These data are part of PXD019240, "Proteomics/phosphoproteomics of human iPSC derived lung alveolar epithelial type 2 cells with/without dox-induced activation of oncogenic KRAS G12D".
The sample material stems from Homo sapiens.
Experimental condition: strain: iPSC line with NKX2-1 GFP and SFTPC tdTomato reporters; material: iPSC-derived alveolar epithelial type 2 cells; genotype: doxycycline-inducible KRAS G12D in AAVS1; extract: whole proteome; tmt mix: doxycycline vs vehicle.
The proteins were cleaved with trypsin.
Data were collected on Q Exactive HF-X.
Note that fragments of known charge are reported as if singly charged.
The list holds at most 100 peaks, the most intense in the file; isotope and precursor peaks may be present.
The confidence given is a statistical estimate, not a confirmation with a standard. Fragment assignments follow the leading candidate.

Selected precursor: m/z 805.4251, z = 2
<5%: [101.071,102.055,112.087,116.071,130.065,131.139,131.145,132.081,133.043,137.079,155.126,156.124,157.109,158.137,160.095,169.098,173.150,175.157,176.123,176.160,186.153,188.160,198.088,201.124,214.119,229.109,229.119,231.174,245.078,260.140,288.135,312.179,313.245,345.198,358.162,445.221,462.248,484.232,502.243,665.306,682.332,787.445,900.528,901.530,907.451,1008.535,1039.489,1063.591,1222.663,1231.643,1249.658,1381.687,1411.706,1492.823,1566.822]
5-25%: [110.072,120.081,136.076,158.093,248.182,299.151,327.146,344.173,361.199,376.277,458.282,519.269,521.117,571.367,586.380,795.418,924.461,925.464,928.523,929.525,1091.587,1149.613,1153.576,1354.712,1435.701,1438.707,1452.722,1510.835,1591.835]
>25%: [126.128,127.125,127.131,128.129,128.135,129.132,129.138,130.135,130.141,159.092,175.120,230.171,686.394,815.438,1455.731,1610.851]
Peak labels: y1 +R (175.120), y2 +W (361.199), y3 +T (462.248), y4 +G (519.269), y5 +Y (682.332), y6 +L (795.418), y7 +E (924.461), y8 +D (1039.489), b1 +[TMT6plex]-K[Succinyl] (458.282), b2 +L (571.367), b3 +D (686.394), b4 +E (815.438), b5 +L (928.523), b6 +Y (1091.587), b8 +GT (1249.658), y1-H2O (157.109), y1-NH3 (158.093), y2-NH3 (344.173), y3-NH3 (445.221), y4-NH3 (502.243), y5-NH3 (665.306), b8-H2O (1231.643), a4 (787.445), a5 (900.528), a6 (1063.591), int. LDE (358.162), imm. E (102.055), imm. R-NH3 (112.087), imm. Y (136.076), imm. W (159.092), whole tag (230.171), tag reporter (126.128), tag reporter (127.125), tag reporter (127.131), tag reporter (128.129), tag reporter (128.135), tag reporter (129.132), tag reporter (129.138), tag reporter (130.135), tag reporter (130.141), tag reporter (131.139), tag reporter (131.145), imm. Y isotope (137.079), imm. W isotope (160.095), y1 isotope (176.123), whole tag isotope (231.174)
Candidate: [TMT6plex]-K[Succinyl]LDELYGTWR 0.90
Modified residues: a TMT 6/10/11-plex tag on the N-terminus and succinylation on K1
Chemical formula: C71[13C]4H113N16[15N]O22
Bond coverage: 9 of 9
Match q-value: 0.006
Protein: Large ribosomal subunit protein uL4 (RPL4, P36578)
Organism: Homo sapiens
Measured neutral mass: 1608.836 Da
Stretches of unproven order: none